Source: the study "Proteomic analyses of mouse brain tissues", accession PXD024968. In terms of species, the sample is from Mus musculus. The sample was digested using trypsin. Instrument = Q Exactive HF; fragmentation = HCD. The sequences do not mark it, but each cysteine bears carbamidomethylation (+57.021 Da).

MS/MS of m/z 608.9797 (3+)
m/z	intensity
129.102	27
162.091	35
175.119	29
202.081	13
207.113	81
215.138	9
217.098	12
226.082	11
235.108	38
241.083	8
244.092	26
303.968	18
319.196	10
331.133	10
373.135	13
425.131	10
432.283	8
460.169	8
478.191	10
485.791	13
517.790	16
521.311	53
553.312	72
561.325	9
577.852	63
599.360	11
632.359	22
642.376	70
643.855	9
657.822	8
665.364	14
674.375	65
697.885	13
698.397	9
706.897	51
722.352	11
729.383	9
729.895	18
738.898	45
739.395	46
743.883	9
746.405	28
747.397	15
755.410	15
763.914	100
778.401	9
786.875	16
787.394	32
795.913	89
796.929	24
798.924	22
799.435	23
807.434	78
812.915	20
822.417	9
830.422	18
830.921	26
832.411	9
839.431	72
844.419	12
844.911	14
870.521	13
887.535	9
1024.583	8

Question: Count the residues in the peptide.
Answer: A total of 16 residues.

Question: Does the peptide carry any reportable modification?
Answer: Yes. Mods: oxidation on M8.

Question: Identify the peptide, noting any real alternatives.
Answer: {"FSNEEIAM(ox)ATVTALRR": "confident, 99%"}

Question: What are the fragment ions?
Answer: 175.12 -> y1, 207.11 -> a2, 217.10 -> b2-H2O, 235.11 -> b2, 373.14 -> internal NEE, 460.17 -> internal SNEE, 478.19 -> b4, 485.79 -> y9-CH4SO++, 517.79 -> y9++, 521.31 -> y10-CH4SO++, 553.31 -> y10++, 599.36 -> y5-NH3, 642.38 -> y12-CH4SO++, 665.36 -> y12-H2O++, 674.38 -> y12++, 706.90 -> y13-CH4SO++, 729.90 -> y13-H2O++, 738.90 -> y13++, 739.40 -> y13++ isotope, 763.91 -> y14-CH4SO++, 787.39 -> y14-NH3++, 795.91 -> y14++, 807.43 -> y15-CH4SO++, 830.42 -> y15-H2O++, 830.92 -> y15-NH3++, 839.43 -> y15++, 870.52 -> y8-NH3, 887.54 -> y8

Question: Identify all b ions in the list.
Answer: b2 and b4.